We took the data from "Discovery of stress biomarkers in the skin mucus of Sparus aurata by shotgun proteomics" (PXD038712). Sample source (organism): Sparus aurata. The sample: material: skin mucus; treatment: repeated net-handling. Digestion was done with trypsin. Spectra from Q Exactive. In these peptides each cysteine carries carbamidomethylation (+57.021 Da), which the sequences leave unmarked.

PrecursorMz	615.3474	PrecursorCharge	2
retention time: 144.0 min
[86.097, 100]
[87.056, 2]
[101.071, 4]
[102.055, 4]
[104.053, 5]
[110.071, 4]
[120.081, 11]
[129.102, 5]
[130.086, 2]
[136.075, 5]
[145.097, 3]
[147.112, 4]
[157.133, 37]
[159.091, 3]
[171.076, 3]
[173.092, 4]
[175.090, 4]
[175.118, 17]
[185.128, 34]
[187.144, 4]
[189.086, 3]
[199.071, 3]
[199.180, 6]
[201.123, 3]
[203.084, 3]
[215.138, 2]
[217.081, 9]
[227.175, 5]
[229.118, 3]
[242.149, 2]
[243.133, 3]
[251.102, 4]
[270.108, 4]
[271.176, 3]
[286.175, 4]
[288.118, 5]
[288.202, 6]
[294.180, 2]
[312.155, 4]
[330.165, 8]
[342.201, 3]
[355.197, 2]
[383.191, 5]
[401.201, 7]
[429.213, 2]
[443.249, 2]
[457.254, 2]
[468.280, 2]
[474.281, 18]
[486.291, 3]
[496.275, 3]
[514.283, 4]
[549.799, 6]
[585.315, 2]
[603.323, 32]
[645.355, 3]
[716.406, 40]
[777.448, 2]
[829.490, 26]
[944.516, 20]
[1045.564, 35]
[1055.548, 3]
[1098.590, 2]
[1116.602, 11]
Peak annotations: 175.118 y1+, 288.202 y2+, 474.281 y3+, 603.323 y4+, 716.406 y5+, 829.490 y6+, 944.516 y7+, 1045.564 y8+, 1116.602 y9+, 185.128 b2+, 286.175 b3+, 401.201 b4+, 514.283 b5+, 271.176 y2-NH3+, 457.254 y3-NH3+, 585.315 y4-H2O+, 1098.590 y9-H2O+, 549.799 y9-H2O++, 383.191 b4-H2O+, 496.275 b5-H2O+, 157.133 a2+, 486.291 a5+, 145.097 int. AT-CO, 173.092 int. AT, 189.086 int. TD-CO, 199.071 int. TD-H2O, 199.180 int. LL-CO, 201.123 int. DL-CO, 215.138 int. LE-CO, 217.081 int. TD, 227.175 int. LL, 229.118 int. DL, 243.133 int. LE, 270.108 int. ATD-H2O, 288.118 int. ATD, 312.155 int. TDL-H2O, 330.165 int. TDL, 342.201 int. DLL, 429.213 int. LEW, 443.249 int. TDLL, 86.097 immonium L/I, 102.055 immonium E, 159.091 immonium W
Match: LATDLLEWIR, high, 99%
Formula: C57H92N14O16
Matched intensity: 87%
Cleavages seen: 9 of 9
Protein: Actinin, alpha 1 (ACTN1, A0A671YBY3)
Location: 282-291
Organism: Sparus aurata
Stretches of unproven order: none